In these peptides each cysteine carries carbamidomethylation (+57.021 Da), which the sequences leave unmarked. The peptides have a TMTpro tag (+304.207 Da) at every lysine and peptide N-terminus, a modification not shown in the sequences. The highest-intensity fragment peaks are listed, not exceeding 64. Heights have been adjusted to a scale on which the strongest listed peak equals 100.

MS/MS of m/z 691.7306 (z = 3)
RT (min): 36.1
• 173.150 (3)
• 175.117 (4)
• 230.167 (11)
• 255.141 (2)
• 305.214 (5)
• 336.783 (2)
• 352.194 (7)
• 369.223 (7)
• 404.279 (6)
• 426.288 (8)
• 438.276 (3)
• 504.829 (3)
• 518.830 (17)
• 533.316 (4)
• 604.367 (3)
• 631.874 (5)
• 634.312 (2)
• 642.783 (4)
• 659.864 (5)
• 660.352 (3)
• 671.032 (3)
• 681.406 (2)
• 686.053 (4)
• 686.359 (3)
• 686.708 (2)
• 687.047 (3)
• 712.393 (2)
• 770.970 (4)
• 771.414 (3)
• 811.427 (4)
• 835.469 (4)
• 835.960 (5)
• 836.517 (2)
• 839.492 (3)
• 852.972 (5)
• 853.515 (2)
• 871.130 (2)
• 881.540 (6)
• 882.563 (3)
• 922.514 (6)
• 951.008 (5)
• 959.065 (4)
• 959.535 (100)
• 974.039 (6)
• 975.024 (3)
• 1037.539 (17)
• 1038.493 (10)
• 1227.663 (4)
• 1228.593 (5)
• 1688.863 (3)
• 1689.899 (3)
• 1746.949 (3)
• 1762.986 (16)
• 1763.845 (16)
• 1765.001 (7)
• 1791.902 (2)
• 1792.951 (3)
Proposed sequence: VEAKPEVQSQPPR, probability 99%
Residues the ladder does not order: P5-E6, Q8-Q10
Peaks accounted for: 175.117 (y1), 255.141 (y2-NH3), 352.194 (y3-NH3), 369.223 (y3), 404.279 (b1), 518.830 (b4++), 533.316 (b2), 604.367 (b3), 631.874 (b6++), 681.406 (b7++), 686.053 (precursor-NH3+++), 811.427 (y7), 835.469 (y12++), 852.972 (b10++), 1037.539 (y9)

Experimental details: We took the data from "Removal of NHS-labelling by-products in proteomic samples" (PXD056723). Species in the dataset: Homo sapiens and Bos taurus. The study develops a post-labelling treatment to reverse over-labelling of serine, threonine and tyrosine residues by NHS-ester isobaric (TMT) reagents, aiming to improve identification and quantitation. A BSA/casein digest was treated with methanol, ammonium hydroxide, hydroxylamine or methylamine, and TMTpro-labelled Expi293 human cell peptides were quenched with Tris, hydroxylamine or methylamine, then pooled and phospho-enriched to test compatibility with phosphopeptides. Recorded for this sample: strain: Expi293; material: cell line tryptic peptides; treatment: Tris quench. The protein sample was treated with trypsin for digestion. Peptides were fragmented with HCD and the spectra were recorded on Orbitrap Ascend.